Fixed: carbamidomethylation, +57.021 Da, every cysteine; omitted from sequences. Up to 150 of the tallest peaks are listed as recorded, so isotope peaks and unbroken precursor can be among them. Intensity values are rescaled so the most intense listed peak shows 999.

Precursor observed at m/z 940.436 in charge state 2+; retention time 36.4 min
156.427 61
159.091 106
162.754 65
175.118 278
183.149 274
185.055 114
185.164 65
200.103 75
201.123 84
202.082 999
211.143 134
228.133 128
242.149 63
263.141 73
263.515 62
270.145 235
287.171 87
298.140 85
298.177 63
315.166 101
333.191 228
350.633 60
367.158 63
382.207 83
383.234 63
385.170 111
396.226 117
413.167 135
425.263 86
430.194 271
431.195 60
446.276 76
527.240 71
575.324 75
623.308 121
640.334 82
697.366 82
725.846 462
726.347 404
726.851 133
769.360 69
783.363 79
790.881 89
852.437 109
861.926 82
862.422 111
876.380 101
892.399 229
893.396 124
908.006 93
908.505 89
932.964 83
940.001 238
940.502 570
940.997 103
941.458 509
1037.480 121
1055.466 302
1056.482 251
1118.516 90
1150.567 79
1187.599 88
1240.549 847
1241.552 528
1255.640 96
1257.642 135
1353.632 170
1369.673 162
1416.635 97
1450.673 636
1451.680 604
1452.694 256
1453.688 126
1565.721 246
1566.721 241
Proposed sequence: SNIDPIGQYSDDEIWK, probability 75%; else SNIDPLGQYSDDEIWK, probability 25%
These differ only by I and L, which have the same mass.
Ions assigned for the first candidate: [(333.191, "y2"), (446.276, "y3"), (575.324, "y4"), (892.399, "y7"), (1055.466, "y8"), (1240.549, "y10"), (1353.632, "y11"), (1450.673, "y12"), (725.846, "y12²⁺"), (1565.721, "y13"), (783.363, "y13²⁺"), (202.082, "b2"), (315.166, "b3"), (430.194, "b4"), (527.240, "b5"), (640.334, "b6"), (185.055, "b2-NH3"), (298.140, "b3-NH3"), (413.167, "b4-NH3"), (623.308, "b6-NH3"), (287.171, "a3"), (183.149, "internal PI-CO"), (211.143, "internal PI"), (228.133, "internal NI"), (396.226, "internal PIGQ"), (159.091, "immonium W"), (431.195, "b4 M+1"), (726.347, "y12²⁺ M+1"), (726.851, "y12²⁺ M+2"), (893.396, "y7 M+1"), (1241.552, "y10 M+1"), (1451.680, "y12 M+1"), (1452.694, "y12 M+2"), (1453.688, "y12 M+3"), (1566.721, "y13 M+1")]

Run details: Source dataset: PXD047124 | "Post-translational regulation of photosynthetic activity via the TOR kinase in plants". Organism(s): Nicotiana benthamiana. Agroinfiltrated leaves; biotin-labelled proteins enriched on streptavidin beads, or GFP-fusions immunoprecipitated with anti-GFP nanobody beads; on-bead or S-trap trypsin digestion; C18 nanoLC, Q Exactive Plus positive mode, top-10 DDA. Recorded for this sample: material: leaf; treatment: biotin labelling; time: 2 h; extract: streptavidin enrichment of biotinylated proteins. Cleaved with trypsin. The data were collected using HCD fragmentation.